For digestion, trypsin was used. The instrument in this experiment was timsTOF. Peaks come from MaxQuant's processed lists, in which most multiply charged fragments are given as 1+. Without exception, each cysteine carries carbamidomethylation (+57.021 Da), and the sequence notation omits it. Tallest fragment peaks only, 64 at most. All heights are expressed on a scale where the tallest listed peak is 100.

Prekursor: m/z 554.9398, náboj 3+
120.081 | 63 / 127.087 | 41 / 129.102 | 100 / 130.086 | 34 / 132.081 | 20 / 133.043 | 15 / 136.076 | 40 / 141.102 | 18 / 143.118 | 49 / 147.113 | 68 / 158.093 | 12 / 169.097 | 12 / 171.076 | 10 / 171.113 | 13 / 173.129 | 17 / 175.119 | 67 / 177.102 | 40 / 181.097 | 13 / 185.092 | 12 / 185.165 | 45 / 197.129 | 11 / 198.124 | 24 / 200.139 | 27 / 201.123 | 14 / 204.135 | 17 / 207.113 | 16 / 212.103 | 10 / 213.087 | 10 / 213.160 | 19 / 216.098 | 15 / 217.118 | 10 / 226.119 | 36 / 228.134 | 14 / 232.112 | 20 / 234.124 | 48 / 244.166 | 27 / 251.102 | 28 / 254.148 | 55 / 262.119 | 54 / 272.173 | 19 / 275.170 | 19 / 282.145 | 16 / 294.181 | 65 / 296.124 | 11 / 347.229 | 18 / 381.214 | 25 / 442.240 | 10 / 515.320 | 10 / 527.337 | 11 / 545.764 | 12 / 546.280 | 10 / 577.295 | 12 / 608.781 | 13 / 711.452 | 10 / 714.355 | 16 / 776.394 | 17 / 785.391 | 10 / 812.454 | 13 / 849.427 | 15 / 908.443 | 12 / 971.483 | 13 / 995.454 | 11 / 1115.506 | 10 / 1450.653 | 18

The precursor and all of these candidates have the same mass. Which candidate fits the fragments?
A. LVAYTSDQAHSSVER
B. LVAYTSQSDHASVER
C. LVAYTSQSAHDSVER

Which one? A, LVAYTSDQAHSSVER. Number of matched b and y ions: 8 for A, 5 for B and 5 for C.

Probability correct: 99%
Fragment ions:
- imm(Y), 136.076
- y_1-NH3, 158.093
- y_1, 175.119
- a_2, 185.165
- b_2, 213.160
- y_5, 577.295
- y_11²⁺, 608.781
- y_6, 714.355
- y_7, 785.391
- y_10, 1115.506
- y_13, 1450.653